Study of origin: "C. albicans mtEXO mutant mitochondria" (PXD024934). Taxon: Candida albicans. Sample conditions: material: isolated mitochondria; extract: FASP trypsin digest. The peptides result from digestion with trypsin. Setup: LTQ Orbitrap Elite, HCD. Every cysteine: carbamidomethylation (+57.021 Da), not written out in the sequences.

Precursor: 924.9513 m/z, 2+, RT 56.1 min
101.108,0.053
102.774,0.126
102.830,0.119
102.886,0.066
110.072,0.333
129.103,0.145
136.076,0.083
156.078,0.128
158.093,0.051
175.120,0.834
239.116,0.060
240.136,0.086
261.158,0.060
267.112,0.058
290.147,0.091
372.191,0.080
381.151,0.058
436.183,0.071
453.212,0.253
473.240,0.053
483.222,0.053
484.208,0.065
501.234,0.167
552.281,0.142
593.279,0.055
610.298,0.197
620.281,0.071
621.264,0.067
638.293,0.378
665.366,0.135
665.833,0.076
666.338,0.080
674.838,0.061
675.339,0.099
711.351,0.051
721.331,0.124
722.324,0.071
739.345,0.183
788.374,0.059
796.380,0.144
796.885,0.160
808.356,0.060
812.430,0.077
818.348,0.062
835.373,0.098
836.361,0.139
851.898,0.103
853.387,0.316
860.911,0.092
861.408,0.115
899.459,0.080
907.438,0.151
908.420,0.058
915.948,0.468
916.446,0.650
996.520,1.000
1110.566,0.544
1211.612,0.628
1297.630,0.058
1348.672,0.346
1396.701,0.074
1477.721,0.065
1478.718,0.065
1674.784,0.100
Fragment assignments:
175.120: y1 +R
290.147: y2 +D
453.212: y3 +Y
552.281: y4 +V
665.366: y5 +L
812.430: y6 +F
899.459: y7 +S
996.520: y8 +P
1110.566: y9 +N
1211.612: y10 +T
1348.672: y11 +H
674.838: y11 2+
1477.721: y12 +E
796.380: y13 2+ +N
860.911: y14 2+ +E
372.191: b3 +KEN
501.234: b4 +E
638.293: b5 +H
739.345: b6 +T
853.387: b7 +N
1297.630: b11
1396.701: b12 +V
1674.784: b14 +YD
158.093: y1-NH3
436.183: y3-NH3
665.833: y11-H2O 2+
851.898: y14-H2O 2+
240.136: b2-H2O
483.222: b4-H2O
484.208: b4-NH3
620.281: b5-H2O
621.264: b5-NH3
721.331: b6-H2O
835.373: b7-H2O
836.361: b7-NH3
101.108: a1
473.240: a4
610.298: a5
711.351: a6
915.948: p-H2O 2+
916.446: p-NH3 2+
239.116: internal HT
267.112: internal EH
381.151: internal NEH
110.072: imm(H)
136.076: imm(Y)
666.338: y11-H2O 2+ isotope
675.339: y11 2+ isotope
796.885: y13 2+ isotope
861.408: y14 2+ isotope
1478.718: y12 isotope
Ranking:
* KENEHTNPSFLVYDR [secure, 99%]
Elemental formula: C81H121N23O27
Theoretical neutral mass: 1847.8802 Da
Backbone bonds with an ion: 14 of 14
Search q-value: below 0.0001
Observed mass: 1847.888 Da
Residues the ladder does not order: none